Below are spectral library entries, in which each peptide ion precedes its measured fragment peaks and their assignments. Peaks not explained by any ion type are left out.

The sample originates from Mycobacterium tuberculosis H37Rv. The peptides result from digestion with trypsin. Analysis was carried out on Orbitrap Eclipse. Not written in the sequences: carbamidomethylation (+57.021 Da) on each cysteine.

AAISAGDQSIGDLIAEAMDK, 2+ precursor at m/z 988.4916
[244.093,21%] <int. DQ>|[262.139,26%] <y2+>|
[325.189,35%] <b4-H2O+>|[331.125,27%] <int. DQS>|
[343.199,25%] <b4+>|[393.182,31%] <y3+>|
[464.219,58%] <y4+>|[593.255,23%] <y5+>|
[664.298,94%] <y6+>|[777.386,44%] <y7+>|
[890.458,32%] <y8+>|[1062.512,100%] <y10+>|
[1175.594,76%] <y11+>|[1262.634,64%] <y12+>
Match probability: 0.90

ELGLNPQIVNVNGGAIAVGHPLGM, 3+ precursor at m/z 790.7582
[110.071,13%] <Imm-H>|[157.133,13%] <int. AI-CO>|
[183.150,24%] <int. PL-CO>|[185.129,11%] <int. AI>|
[186.124,17%] <int. VN-CO>|[211.144,17%] <int. PL>|
[214.119,19%] <int. VN>|[215.138,19%] <a2+>|
[226.119,31%] <int. PQ>|[228.135,16%] <int. LN>|
[272.162,12%] <a3+>|[285.156,16%] <int. GLN>|
[339.204,31%] <int. PQI>|[365.195,32%] <int. AVGH>|
[395.232,12%] <b4-H2O+>|[417.218,58%] <y4+>|
[438.273,21%] <int. PQIV>|[509.275,13%] <b5-H2O+>|
[527.283,24%] <b5+>|[552.318,20%] <int. PQIVN>|
[611.299,36%] <y6+>|[651.385,17%] <int. PQIVNV>|
[710.366,45%] <y7+>|[752.391,22%] <b7+>|
[781.404,100%] <y8+>|[865.483,39%] <b8+>|
[894.488,42%] <y9+>|[964.547,19%] <b9+>|
[1078.594,15%] <b10+>|[1079.569,30%] <y12+>
Match probability: 0.99